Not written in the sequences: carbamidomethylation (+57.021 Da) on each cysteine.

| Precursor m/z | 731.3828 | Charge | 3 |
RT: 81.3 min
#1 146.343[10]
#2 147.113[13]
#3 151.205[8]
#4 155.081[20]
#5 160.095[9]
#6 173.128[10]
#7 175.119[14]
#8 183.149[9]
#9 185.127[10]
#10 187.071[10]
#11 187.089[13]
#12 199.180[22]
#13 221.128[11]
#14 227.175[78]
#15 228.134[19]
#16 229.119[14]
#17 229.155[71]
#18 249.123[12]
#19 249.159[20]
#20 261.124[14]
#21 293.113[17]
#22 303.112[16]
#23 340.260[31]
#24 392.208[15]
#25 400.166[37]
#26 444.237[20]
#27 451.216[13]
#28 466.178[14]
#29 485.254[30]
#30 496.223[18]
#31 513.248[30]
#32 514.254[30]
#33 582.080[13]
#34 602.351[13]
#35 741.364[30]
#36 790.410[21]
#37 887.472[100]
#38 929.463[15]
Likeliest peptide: LNQGTSISVYELPGMNLLDK (0.90)
Elemental formula: C96H158N24O32S
Precursor error: +3.2 ppm
Backbone bonds with an ion: 6 of 19
Protein match: Eukaryotic translation initiation factor 3 subunit B (PRT1, A0A175VUQ0)
Residues: 329-348
Protein's organism: Madurella mycetomatis
Order not fixed by the main ion series: L1-N2, Q3-T5, S6-L12, G14-M15, N16-D19
Fragment annotation: y1+ 147.113, y5+ 602.351, y7+ 790.410, y8+ 887.472, y8++ 444.237, b2+ 228.134, b5+ 514.254, int(GMN) 303.112, int(PGMN) 400.166, int(PGMNL) 513.248

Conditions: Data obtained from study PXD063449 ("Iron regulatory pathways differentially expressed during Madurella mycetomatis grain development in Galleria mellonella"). The sample is from Madurella mycetomatis. The sample: strain: MM55; material: mycelia; treatment: iron limitation; time: 7 days; medium: iron-deplete yeast nitrogen base with glucose and glutamine, pH 6.5; extract: SDS lysate, FASP tryptic digest. The protein sample was treated with trypsin for digestion. Mass spectrometer Q Exactive, fragmentation HCD.